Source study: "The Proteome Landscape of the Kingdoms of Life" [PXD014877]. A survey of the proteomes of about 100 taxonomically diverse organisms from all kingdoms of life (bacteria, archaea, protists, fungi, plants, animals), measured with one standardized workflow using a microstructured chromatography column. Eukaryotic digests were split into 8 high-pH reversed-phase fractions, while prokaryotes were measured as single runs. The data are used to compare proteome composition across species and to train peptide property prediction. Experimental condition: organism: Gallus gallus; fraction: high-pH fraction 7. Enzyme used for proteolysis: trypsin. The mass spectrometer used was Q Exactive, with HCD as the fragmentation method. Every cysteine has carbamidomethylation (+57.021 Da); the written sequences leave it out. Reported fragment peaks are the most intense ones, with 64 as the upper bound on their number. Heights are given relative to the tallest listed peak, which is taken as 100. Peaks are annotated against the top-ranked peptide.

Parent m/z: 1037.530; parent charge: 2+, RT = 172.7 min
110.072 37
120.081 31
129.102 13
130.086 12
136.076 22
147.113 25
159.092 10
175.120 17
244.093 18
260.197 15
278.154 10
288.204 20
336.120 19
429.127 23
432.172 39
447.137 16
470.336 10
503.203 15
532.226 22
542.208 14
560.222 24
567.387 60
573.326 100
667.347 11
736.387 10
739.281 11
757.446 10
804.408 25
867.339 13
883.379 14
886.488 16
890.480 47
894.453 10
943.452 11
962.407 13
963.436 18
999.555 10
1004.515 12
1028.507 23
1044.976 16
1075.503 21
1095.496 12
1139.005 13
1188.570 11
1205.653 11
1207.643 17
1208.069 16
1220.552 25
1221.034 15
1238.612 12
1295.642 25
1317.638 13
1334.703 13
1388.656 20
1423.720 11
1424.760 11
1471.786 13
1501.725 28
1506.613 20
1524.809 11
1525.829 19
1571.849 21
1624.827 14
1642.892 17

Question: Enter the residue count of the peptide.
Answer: Its length is 19 residues.

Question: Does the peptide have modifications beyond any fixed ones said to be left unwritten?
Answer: No.

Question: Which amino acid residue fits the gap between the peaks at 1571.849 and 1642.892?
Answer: Difference 71.043, in line with alanine (A) (residue mass 71.037).

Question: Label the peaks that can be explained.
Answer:
y1 +K	147.11
y2 +L	260.20
y5 +PES	573.33
y7 +AI	757.45
y8 +E	886.49
y15	1571.85
y16 +A	1642.89
y17++ +H	890.48
b3 +YMH	432.17
b4 +A	503.20
b5 +G	560.22
b9	962.41
b10 +L	1075.50
b11 +L	1188.57
b13 +EA	1388.66
b14 +I	1501.73
y1-H2O	129.10
y1-NH3	130.09
immonium H	110.07
immonium Y	136.08

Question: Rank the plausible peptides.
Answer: YMHAGSSDLLLEAIPESLK
P(correct): 99%
Alternative assignments: none

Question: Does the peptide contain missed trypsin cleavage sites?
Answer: None.